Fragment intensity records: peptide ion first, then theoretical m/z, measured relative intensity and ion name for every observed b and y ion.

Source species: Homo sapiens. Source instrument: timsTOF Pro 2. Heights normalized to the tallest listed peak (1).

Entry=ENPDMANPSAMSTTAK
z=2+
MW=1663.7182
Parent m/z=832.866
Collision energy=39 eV
        peak  mass/charge           RA   Annotation
===================================================
           1      709.355        0.887           y7
           2      772.293        0.235           b7
           3      893.440        0.739           y9
           4     1078.520        1.000          y11
           5     1209.560        0.583          y12
           6     1421.640        0.383          y14
$$$$

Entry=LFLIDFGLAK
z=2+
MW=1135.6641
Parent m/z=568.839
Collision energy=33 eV
        peak  mass/charge           RA   Annotation
===================================================
           1      218.150        0.457           y2
           2      261.160        0.387           b2
           3      331.234        0.679           y3
           4      374.244        0.415           b3
           5      388.255        0.861           y4
           6      535.324        0.289           y5
           7      650.351        0.620           y6
           8      763.435        0.868           y7
           9      876.519        1.000           y8
          10     1023.587        0.206           y9
$$$$

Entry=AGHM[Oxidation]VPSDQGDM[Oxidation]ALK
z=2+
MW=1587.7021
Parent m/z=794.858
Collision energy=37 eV
        peak  mass/charge           RA   Annotation
===================================================
           1      512.229        0.714           b5
           2      778.376        0.679           y7
           3      939.399        0.688           b9
           4     1077.488        1.000          y10
           5     1176.557        0.447          y11
           6     1323.592        0.589          y12
$$$$

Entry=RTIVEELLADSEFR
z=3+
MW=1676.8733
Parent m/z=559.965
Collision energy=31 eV
        peak  mass/charge           RA   Annotation
===================================================
           1      322.187        0.370           y2
           2      421.243        0.527       b7(2+)
           3      451.230        0.377           y3
           4      470.309        0.209           b4
           5      538.262        0.497           y4
           6      599.351        0.223           b5
           7      653.289        1.000           y5
           8      724.326        0.428           y6
           9      728.394        0.503           b6
          10      837.410        0.473           y7
          11      841.478        0.356           b7
          12      954.562        0.555           b8
          13     1079.537        0.651           y9
$$$$

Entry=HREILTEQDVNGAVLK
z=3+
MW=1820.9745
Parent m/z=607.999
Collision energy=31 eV
        peak  mass/charge           RA   Annotation
===================================================
           1      260.197        0.651           y2
           2      423.210        0.439           b3
           3      440.238        1.000       b7(2+)
           4      487.324        0.258           y5
           5      504.267        0.887       b8(2+)
           6      561.781        0.978       b9(2+)
           7      587.309        0.769      y11(2+)
           8      601.367        0.276           y6
           9      611.315        0.679      b10(2+)
          10      649.378        0.448           b5
          11      696.847        0.638      b12(2+)
          12      700.435        0.100           y7
          13      750.426        0.452           b6
          14      815.462        0.448           y8
          15      879.468        0.118           b7
          16      943.521        0.303           y9
          17     1072.563        0.394          y10
          18     1122.554        0.421           b9
          19     1173.611        0.443          y11
$$$$

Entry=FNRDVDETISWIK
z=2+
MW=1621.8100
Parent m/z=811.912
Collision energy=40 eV
        peak  mass/charge           RA   Annotation
===================================================
           1      260.197        0.195           y2
           2      262.119        0.509           b2
           3      446.276        0.805           y3
           4      533.247        0.302           b4
           5      533.308        0.585           y4
           6      632.315        0.151           b5
           7      747.342        0.566           b6
           8      876.385        1.000           b7
           9      876.483        0.403           y7
          10      977.432        0.465           b8
          11      991.509        0.283           y8
          12     1090.516        0.679           b9
          13     1090.578        0.717           y9
          14     1177.548        0.604          b10
          15     1361.706        0.773          y11
          16     1363.628        0.472          b11
          17     1476.712        0.560          b12
$$$$

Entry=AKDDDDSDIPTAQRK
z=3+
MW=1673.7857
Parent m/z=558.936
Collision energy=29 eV
        peak  mass/charge           RA   Annotation
===================================================
           1      502.310        0.636           y4
           2      508.280        0.709       y9(2+)
           3      603.357        0.873           y5
           4      700.410        0.861           y6
           5      738.334        0.806      y13(2+)
           6      747.279        1.000           b7
           7      862.306        0.448           b8
           8      975.390        0.588           b9
$$$$

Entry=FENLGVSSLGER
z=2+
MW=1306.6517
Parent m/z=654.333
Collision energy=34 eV
        peak  mass/charge           RA   Annotation
===================================================
           1      277.118        0.353           b2
           2      361.183        0.664           y3
           3      391.161        0.799           b3
           4      474.267        0.505           y4
           5      504.245        0.191           b4
           6      561.299        0.437           y5
           7      648.331        0.809           y6
           8      660.335        0.356           b6
           9      747.367        0.194           b7
          10      747.400        0.356           y7
          11      804.421        1.000           y8
          12      834.399        0.285           b8
          13      917.505        0.333           y9
          14     1031.548        0.330          y10
          15     1160.591        0.227          y11
$$$$

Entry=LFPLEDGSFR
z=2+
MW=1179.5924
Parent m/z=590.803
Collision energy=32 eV
        peak  mass/charge           RA   Annotation
===================================================
           1      581.268        0.458           y5
           2      710.310        1.000           y6
           3      823.394        0.292           y7
           4      920.447        0.867           y8
           5     1067.516        0.252           y9
$$$$

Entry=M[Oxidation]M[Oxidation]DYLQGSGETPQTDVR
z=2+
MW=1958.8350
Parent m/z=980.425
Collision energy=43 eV
        peak  mass/charge           RA   Annotation
===================================================
           1      274.187        0.664           y2
           2      295.078        0.692           b2
           3      410.105        0.899           b3
           4      490.262        0.938           y4
           5      573.168        0.442           b4
           6      686.252        0.606           b5
           7      715.373        0.279           y6
           8      814.311        0.409           b6
           9      816.421        1.000           y7
          10      945.464        0.539           y8
          11      958.365        0.428           b8
          12     1002.485        0.649           y9
          13     1089.517        0.615          y10
          14     1146.539        0.461          y11
          15     1245.476        0.625          b11
          16     1274.597        0.385          y12
          17     1387.681        0.562          y13
          18     1686.662        0.231          b15
$$$$

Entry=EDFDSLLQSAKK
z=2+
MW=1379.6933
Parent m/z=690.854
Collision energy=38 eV
        peak  mass/charge           RA   Annotation
===================================================
           1      433.277        0.691           y4
           2      507.172        0.875           b4
           3      561.336        0.963           y5
           4      674.420        0.934           y6
           5      707.288        1.000           b6
           6      787.504        0.912           y7
           7      820.372        0.603           b7
           8      874.536        0.993           y8
           9      989.563        0.904           y9
          10     1035.463        0.456           b9
          11     1136.631        0.691          y10
          12     1234.595        0.588          b11
          13     1251.658        0.154          y11
$$$$

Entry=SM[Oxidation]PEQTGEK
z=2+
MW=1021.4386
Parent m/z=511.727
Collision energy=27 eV
        peak  mass/charge           RA   Annotation
===================================================
           1      333.177        0.294           y3
           2      434.225        0.404           y4
           3      690.276        0.250           b6
           4      691.326        0.302           y6
           5      788.378        1.000           y7
$$$$

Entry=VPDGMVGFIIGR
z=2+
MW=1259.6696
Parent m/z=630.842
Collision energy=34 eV
        peak  mass/charge           RA   Annotation
===================================================
           1      312.155        0.989           b3
           2      345.224        0.807           y3
           3      369.177        0.500           b4
           4      458.309        0.468           y4
           5      500.217        0.559           b5
           6      599.286        0.484           b6
           7      605.377        0.559           y5
           8      656.307        0.473           b7
           9      662.398        0.823           y6
          10      761.467        0.898           y7
          11      892.507        0.661           y8
          12      916.460        0.736           b9
          13      949.529        1.000           y9
          14     1064.556        0.446          y10
          15     1161.609        0.742          y11
$$$$

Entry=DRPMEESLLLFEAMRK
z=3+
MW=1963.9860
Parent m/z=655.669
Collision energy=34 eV
        peak  mass/charge           RA   Annotation
===================================================
           1      391.205        0.661       y6(2+)
           2      423.177        0.560       b7(2+)
           3      447.747        0.604       y7(2+)
           4      500.229        0.661           b4
           5      504.289        1.000       y8(2+)
           6      505.292        0.471           y4
           7      634.334        0.568           y5
           8      758.314        0.427           b6
           9      781.403        0.811           y6
          10      845.346        0.542           b7
          11      894.487        0.529           y7
          12      909.948        0.414      b15(2+)
          13      958.430        0.225           b8
          14     1007.571        0.533           y8
          15     1071.514        0.383           b9
          16     1184.598        0.313          b10
$$$$